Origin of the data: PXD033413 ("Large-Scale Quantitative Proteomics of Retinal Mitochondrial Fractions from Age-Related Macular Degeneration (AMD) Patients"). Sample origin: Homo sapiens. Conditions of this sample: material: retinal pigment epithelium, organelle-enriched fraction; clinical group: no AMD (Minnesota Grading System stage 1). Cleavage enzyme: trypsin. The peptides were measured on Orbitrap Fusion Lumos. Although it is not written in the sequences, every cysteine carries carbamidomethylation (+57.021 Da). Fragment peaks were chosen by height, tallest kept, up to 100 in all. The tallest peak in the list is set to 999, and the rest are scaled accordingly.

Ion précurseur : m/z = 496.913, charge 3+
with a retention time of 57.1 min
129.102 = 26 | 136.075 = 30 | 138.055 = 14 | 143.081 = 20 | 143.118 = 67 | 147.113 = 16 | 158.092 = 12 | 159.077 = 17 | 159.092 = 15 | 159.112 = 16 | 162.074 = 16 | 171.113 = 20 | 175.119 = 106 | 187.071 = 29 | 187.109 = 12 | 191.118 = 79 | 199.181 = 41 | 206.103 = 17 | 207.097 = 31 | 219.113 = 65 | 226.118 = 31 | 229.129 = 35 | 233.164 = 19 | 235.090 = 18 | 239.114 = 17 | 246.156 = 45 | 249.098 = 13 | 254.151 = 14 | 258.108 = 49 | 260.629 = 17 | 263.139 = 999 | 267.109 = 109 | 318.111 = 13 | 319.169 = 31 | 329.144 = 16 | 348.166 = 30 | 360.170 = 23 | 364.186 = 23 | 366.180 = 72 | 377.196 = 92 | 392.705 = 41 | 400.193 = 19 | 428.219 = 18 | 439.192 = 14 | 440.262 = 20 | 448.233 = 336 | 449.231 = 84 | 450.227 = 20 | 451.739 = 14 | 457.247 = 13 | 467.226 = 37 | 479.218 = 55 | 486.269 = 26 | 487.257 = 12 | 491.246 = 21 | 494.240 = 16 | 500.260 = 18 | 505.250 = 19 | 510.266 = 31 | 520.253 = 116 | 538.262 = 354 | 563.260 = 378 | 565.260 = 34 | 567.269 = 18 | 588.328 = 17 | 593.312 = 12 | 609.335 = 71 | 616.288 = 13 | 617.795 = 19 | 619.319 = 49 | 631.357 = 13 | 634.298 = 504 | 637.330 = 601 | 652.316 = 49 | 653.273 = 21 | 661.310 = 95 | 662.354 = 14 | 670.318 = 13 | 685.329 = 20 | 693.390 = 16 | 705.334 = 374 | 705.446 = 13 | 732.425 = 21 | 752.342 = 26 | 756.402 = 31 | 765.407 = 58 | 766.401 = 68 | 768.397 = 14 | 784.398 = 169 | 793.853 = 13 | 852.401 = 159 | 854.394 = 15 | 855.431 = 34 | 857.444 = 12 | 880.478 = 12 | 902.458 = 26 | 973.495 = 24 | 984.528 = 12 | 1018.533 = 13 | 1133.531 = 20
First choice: HEVTAVFAADAMAR 99%
Modified residues: none
Molecular formula: C64H101N19O20S
Monoisotopic mass: 1487.7191 Da
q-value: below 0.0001
Protein: 2-hydroxyacyl-CoA lyase 2 (ILVBL, A1L0T0)
Residues the ladder does not order: H1-E2
Fragment assignments: 143.081 (internal AA), 143.118 (internal AV-CO), 158.092 (y1-NH3), 159.077 (internal AD-CO), 171.113 (internal AV), 175.119 (y1), 187.071 (internal AD), 191.118 (internal FA-CO), 219.113 (internal FA), 229.129 (y2-NH3), 239.114 (a2), 246.156 (y2), 249.098 (b2-H2O), 258.108 (internal AAD), 260.629 (b5-H2O++), 267.109 (b2), 318.111 (internal DAM), 319.169 (b6++), 329.144 (internal AADA), 348.166 (b3-H2O), 360.170 (y3-NH3), 366.180 (b3), 377.196 (y3), 392.705 (b7++), 428.219 (b8++), 448.233 (y4), 467.226 (b4), 510.266 (a5), 520.253 (b5-H2O), 538.262 (b5), 563.260 (y5), 609.335 (a6), 616.288 (y6-H2O), 619.319 (b6-H2O), 634.298 (y6), 637.330 (b6), 705.334 (y7), 756.402 (a7), 784.398 (b7), 852.401 (y8), 855.431 (b8)